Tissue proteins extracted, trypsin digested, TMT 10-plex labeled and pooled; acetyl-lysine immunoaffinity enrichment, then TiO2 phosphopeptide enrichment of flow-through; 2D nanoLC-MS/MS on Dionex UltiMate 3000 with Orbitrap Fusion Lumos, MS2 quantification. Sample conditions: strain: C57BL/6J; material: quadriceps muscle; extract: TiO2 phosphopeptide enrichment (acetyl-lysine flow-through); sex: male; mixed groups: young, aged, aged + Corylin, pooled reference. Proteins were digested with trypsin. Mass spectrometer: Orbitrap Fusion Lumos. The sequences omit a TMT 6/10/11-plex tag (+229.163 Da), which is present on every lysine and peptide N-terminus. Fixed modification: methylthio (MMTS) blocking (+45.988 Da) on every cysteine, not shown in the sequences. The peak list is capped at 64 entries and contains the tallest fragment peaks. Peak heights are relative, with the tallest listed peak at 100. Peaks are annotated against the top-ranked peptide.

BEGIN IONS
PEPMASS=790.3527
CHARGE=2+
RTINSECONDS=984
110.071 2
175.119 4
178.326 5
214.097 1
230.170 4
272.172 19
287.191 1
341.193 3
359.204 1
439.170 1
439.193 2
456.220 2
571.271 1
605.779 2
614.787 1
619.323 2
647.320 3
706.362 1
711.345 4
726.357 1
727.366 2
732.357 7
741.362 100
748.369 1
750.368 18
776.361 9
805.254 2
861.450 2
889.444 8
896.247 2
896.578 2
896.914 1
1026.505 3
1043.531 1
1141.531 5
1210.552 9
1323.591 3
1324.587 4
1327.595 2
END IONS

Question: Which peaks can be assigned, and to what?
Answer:
175.12,y1
272.17,y2
439.17,y3
287.19,b1
647.32,b5
776.36,b6
889.44,b7
1026.51,b8
1141.53,b9
571.27,b9++
341.19,y3-H3PO4
456.22,y4-H3PO4
706.36,y6-H3PO4
1210.55,b10-H3PO4
605.78,b10-H3PO4++
619.32,a5
748.37,a6
861.45,a7
741.36,parent-H3PO4++
110.07,immonium H
230.17,tag ion

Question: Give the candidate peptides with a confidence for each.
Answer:
1. GGSSEELHDS[Phospho]PR (prob. 99%)

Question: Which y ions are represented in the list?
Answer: y1, y2 and y3.

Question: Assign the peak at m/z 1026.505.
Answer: m/z: 1026.505 | Ion: b8 | Description: the first 8 residues (GGSSEELH), charge 1+